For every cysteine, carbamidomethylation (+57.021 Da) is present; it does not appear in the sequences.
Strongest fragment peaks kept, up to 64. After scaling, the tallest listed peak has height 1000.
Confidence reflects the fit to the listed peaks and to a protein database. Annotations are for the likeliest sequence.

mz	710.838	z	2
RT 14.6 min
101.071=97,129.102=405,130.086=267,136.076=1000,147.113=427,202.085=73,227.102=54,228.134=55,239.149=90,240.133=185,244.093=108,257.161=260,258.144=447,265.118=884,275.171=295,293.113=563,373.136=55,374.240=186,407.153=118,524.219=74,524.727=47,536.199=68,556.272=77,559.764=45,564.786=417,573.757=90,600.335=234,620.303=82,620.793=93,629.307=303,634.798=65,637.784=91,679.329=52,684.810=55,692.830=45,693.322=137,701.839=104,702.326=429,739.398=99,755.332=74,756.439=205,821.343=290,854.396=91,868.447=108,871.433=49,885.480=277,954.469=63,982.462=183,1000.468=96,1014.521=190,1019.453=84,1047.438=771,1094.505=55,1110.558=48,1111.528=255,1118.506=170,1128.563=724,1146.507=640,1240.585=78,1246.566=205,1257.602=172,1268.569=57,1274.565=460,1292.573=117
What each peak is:
mz,ion
147.113,y1
275.171,y2
374.240,y3
600.335,y5
756.439,y6
885.480,y7
1014.521,y8
1128.563,y9
564.786,y9++
1257.602,y10
629.307,y10++
293.113,b2
407.153,b3
536.199,b4
821.343,b6
1047.438,b8
524.219,b8++
1146.507,b9
573.757,b9++
1274.565,b10
637.784,b10++
129.102,y1-H2O
130.086,y1-NH3
257.161,y2-H2O
258.144,y2-NH3
868.447,y7-NH3
1110.558,y9-H2O
1111.528,y9-NH3
556.272,y9-NH3++
1240.585,y10-NH3
620.303,y10-H2O++
620.793,y10-NH3++
265.118,a2
1118.506,a9
1246.566,a10
701.839,parent-H2O++
702.326,parent-NH3++
227.102,internal PE
228.134,internal VQ
244.093,internal EN
373.136,internal ENE
101.071,Q immonium
136.076,Y immonium
Assignment: YENEERPEVQK - confident
Theoretical neutral mass: 1419.6630 Da; Intensity explained: 87%; Bond coverage: 9 of 10; Neutral mass: 1419.661 Da; Order not fixed by the main ion series: P7-E8

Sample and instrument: Sample conditions: run type: standard. Fragment ions were generated by HCD. Origin: chemical peptide synthesis.